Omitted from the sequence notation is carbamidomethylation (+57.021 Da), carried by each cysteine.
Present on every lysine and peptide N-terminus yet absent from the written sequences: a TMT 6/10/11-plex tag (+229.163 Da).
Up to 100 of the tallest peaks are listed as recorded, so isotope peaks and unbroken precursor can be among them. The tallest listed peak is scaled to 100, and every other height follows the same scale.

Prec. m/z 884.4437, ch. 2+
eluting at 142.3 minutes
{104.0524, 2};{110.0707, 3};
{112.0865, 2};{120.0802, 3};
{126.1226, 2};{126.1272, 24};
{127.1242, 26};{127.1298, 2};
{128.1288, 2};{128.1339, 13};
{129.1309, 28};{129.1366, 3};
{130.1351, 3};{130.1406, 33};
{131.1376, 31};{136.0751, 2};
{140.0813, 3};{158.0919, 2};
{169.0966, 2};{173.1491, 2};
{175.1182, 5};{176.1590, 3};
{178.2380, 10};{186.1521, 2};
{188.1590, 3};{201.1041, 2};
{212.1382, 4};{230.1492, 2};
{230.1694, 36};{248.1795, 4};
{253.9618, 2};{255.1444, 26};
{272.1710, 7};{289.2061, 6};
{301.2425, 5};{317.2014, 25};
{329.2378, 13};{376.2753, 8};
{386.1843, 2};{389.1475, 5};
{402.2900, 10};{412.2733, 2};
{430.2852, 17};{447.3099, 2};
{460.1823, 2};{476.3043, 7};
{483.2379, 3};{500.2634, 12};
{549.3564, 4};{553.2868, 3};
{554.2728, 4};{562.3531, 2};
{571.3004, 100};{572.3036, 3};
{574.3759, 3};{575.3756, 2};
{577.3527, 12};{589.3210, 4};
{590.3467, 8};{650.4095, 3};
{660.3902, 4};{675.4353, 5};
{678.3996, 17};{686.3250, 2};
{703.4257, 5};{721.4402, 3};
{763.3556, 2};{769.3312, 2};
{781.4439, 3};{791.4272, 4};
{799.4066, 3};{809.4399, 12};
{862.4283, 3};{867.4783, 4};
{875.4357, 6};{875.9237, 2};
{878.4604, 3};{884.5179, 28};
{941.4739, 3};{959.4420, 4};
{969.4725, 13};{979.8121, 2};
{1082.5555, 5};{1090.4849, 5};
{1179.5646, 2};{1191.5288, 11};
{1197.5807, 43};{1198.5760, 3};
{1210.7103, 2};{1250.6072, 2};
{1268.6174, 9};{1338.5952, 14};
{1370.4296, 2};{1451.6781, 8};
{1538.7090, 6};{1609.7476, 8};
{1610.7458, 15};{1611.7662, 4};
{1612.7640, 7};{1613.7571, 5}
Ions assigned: [(104.0524, "imm(M)"), (112.0865, "imm(R-NH3)"), (120.0802, "imm(F)"), (126.1226, "reporter"), (126.1272, "reporter"), (127.1242, "reporter"), (127.1298, "reporter"), (128.1288, "reporter"), (128.1339, "reporter"), (129.1309, "reporter"), (129.1366, "reporter"), (130.1351, "reporter"), (130.1406, "reporter"), (131.1376, "reporter"), (158.0919, "y1-NH3+"), (169.0966, "int(AP)"), (175.1182, "y1+"), (230.1694, "whole tag"), (255.1444, "y2-NH3+"), (272.1710, "y2+"), (289.2061, "a1+"), (317.2014, "b1+"), (386.1843, "y3-NH3+"), (389.1475, "int(CLD)"), (402.2900, "a2+"), (412.2733, "b2-H2O+"), (430.2852, "b2+"), (460.1823, "int(CLDA)"), (483.2379, "y4-NH3+"), (500.2634, "y4+"), (549.3564, "a3+"), (554.2728, "y5-NH3+"), (571.3004, "y5+"), (572.3036, "y5+ isotope"), (577.3527, "b3+"), (650.4095, "a4+"), (660.3902, "b4-H2O+"), (678.3996, "b4+"), (686.3250, "y6+"), (781.4439, "a5+"), (791.4272, "b5-H2O+"), (799.4066, "y7+"), (809.4399, "b5+"), (875.4357, "precursor-H2O++"), (875.9237, "precursor-NH3++"), (941.4739, "a6+"), (959.4420, "y8+"), (969.4725, "b6+"), (1082.5555, "b7+"), (1090.4849, "y9+"), (1179.5646, "b8-H2O+"), (1191.5288, "y10+"), (1197.5807, "b8+"), (1198.5760, "b8+ isotope"), (1250.6072, "b9-H2O+"), (1268.6174, "b9+"), (1338.5952, "y11+"), (1451.6781, "y12+")]
Peptide candidates:
- SIFTMCLDAPMPR: 0.99
Molecular formula: C74[13C]4H127N18[15N]O21S3; Cleavages seen: 11 of 12; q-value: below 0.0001; Organism: Felis catus; Measured neutral mass: 1766.873 Da

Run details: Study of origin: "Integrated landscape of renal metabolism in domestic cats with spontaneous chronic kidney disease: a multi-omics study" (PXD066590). The biological material was derived from Felis catus. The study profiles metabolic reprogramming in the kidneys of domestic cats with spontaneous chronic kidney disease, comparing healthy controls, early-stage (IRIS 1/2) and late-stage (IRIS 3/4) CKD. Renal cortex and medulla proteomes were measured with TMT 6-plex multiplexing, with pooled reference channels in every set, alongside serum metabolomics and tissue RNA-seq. Sample conditions: material: kidney cortex. Peptides were produced with trypsin as the protease. Note that the instrument was Orbitrap Fusion Lumos.